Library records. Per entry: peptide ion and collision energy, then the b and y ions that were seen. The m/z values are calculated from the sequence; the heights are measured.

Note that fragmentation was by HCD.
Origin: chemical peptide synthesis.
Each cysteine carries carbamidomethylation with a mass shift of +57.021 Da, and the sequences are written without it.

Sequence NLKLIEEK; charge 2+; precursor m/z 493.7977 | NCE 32
147.113 | 25.6 [y1]
228.134 | 18.2 [b2]
276.155 | 43.2 [y2]
356.224 | 10.7 [b6^2]
356.229 | 10.7 [b3]
380.234 | 18.1 [y6^2]
405.198 | 18.6 [y3]
436.776 | 14.9 [y7^2]
469.313 | 19.1 [b4]
518.282 | 32.1 [y4]
582.397 | 8.6 [b5]
631.366 | 79.0 [y5]
711.440 | 13.7 [b6]
759.461 | 100.0 [y6]
840.483 | 4.9 [b7]
872.545 | 10.2 [y7]

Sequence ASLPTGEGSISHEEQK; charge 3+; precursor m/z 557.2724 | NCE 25
147.113 | 0.5 [y1]
159.076 | 2.6 [b2]
272.160 | 1.6 [b3]
275.171 | 1.1 [y2]
335.661 | 0.2 [y5^2]
369.213 | 0.2 [b4]
379.177 | 0.3 [y6^2]
404.214 | 0.3 [y3]
435.719 | 0.1 [y7^2]
470.261 | 0.1 [b5]
507.746 | 0.7 [y9^2]
533.257 | 0.5 [y4]
572.267 | 0.3 [y10^2]
600.778 | 4.8 [y11^2]
651.302 | 7.1 [y12^2]
670.315 | 0.6 [y5]
698.323 | 0.1 [b14^2]
699.828 | 100.0 [y13^2]
756.370 | 6.4 [y14^2]
757.348 | 1.9 [y6]
799.886 | 2.1 [y15^2]
800.378 | 1.6 [b9]
870.432 | 0.5 [y7]
957.464 | 0.3 [y8]
1014.485 | 1.0 [y9]
1143.528 | 0.1 [y10]
1200.549 | 0.7 [y11]
1301.597 | 0.1 [y12]

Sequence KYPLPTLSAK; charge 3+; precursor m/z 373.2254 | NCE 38
147.113 | 100.0 [y1]
195.113 | 1.6 [b3^2]
218.150 | 14.7 [y2]
292.166 | 9.2 [b2]
305.182 | 22.1 [y3]
389.218 | 6.5 [b3]
418.266 | 9.5 [y4]
486.282 | 2.6 [b9^2]
502.302 | 5.8 [b4]
519.314 | 6.4 [y5]
599.355 | 3.1 [b5]
616.366 | 4.7 [y6]

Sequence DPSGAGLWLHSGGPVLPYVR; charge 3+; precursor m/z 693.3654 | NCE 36
175.119 | 19.2 [y1]
213.087 | 30.4 [b2]
267.655 | 2.1 [y4^2]
274.187 | 2.1 [y2]
300.119 | 15.5 [b3]
357.140 | 7.0 [b4]
428.178 | 4.0 [b5]
534.303 | 63.1 [y4]
591.325 | 29.2 [y11^2]
598.283 | 2.8 [b7]
647.388 | 20.9 [y5]
740.907 | 2.2 [y13^2]
746.456 | 3.0 [y6]
784.362 | 2.0 [b8]
825.959 | 6.1 [y15^2]
843.509 | 22.9 [y7]
889.989 | 2.2 [y17^2]
900.530 | 19.0 [y8]
933.505 | 7.5 [y18^2]
957.552 | 55.2 [y9]
1044.584 | 100.0 [y10]
1181.643 | 63.5 [y11]
1294.727 | 21.7 [y12]
1480.806 | 7.2 [y13]

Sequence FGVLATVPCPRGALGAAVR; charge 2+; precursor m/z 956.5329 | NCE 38
175.119 | 100.0 [y1]
205.097 | 40.0 [b2]
274.187 | 5.1 [y2]
304.166 | 88.1 [b3]
417.250 | 16.8 [b4]
473.283 | 7.9 [y5]
484.293 | 17.8 [y10^2]
488.287 | 8.5 [b5]
586.367 | 4.2 [y6]
589.334 | 6.0 [b6]
612.835 | 36.9 [y12^2]
662.369 | 5.9 [y13^2]
712.893 | 5.1 [y14^2]
714.426 | 26.1 [y8]
804.954 | 5.8 [y16^2]
1224.663 | 23.0 [y12]

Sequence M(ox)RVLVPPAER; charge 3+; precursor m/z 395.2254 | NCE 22
175.119 | 2.8 [y1]
202.110 | 0.5 [b3^2]
236.629 | 5.9 [y4^2]
258.652 | 3.8 [b4^2]
285.156 | 100.0 [y5^2]
304.162 | 0.3 [y2]
308.186 | 2.4 [b5^2]
334.690 | 0.3 [y6^2]
356.712 | 1.8 [b6^2]
375.199 | 3.6 [y3]
403.212 | 4.6 [b3]
472.251 | 48.1 [y4]
516.296 | 44.4 [b4]
569.304 | 54.2 [y5]
615.365 | 65.5 [b5]
668.373 | 0.8 [y6]

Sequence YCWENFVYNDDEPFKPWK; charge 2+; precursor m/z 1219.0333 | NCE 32
147.113 | 4.2 [y1]
324.101 | 62.1 [b2]
333.192 | 16.1 [y2]
430.245 | 100.0 [y3]
510.181 | 15.0 [b3]
558.340 | 17.1 [y4]
639.223 | 11.7 [b4]
753.266 | 7.2 [b5]
802.461 | 41.2 [y6]
900.334 | 16.1 [b6]
931.504 | 14.2 [y7]
999.403 | 7.9 [b7]
1046.531 | 9.4 [y8]
1161.557 | 8.1 [y9]
1275.600 | 13.0 [y10]
1438.664 | 26.0 [y11]
1537.732 | 9.6 [y12]
1684.801 | 1.8 [y13]

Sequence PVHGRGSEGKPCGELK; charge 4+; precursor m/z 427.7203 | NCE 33
147.113 | 34.3 [y1]
197.128 | 19.4 [b2]
260.197 | 39.5 [y2]
334.187 | 3.3 [b3]
352.176 | 34.2 [y6^2]
416.223 | 3.1 [y7^2]
439.217 | 6.1 [b9^2]
444.734 | 4.3 [y8^2]
446.261 | 10.8 [y4]
458.898 | 12.9 [y13^3]
483.561 | 5.6 [b14^3]
503.265 | 3.5 [b10^2]
504.584 | 100.0 [y14^3]
537.607 | 21.3 [y15^3]
606.292 | 18.5 [y5]
687.843 | 17.6 [y13^2]
703.344 | 61.8 [y6]

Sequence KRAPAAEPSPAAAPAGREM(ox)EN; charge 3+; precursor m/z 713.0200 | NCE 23
133.061 | 1.5 [y1]
262.103 | 0.8 [y2]
285.203 | 0.3 [b2]
298.187 | 0.2 [b6^2]
356.240 | 0.4 [b3]
362.709 | 2.1 [b7^2]
409.139 | 0.3 [y3]
411.235 | 3.2 [b8^2]
454.751 | 10.1 [b9^2]
460.201 | 36.8 [y8^2]
495.719 | 7.7 [y9^2]
503.277 | 2.5 [b10^2]
524.330 | 0.4 [b5]
531.238 | 1.3 [y10^2]
538.796 | 14.1 [b11^2]
574.315 | 33.0 [b12^2]
595.367 | 1.6 [b6]
609.833 | 100.0 [b13^2]
615.283 | 27.1 [y12^2]
658.359 | 2.7 [b14^2]
693.878 | 4.1 [b15^2]
694.282 | 0.2 [y5]
707.325 | 24.7 [y14^2]
722.389 | 0.5 [b16^2]
724.410 | 12.6 [b7]
751.304 | 3.5 [y6]
771.846 | 0.5 [y15^2]
800.439 | 0.4 [b17^2]
821.463 | 0.5 [b8]
822.341 | 2.5 [y7]
864.961 | 0.5 [b18^2]
908.495 | 10.4 [b9]
919.394 | 53.8 [y8]
938.478 | 1.8 [b19^2]
990.431 | 8.4 [y9]
1003.000 | 1.4 [b20^2]
1004.979 | 0.3 [y20^2]
1061.468 | 5.6 [y10]
1076.585 | 1.2 [b11]
1132.505 | 1.6 [y11]
1147.622 | 2.2 [b12]
1218.659 | 5.9 [b13]
1229.558 | 2.3 [y12]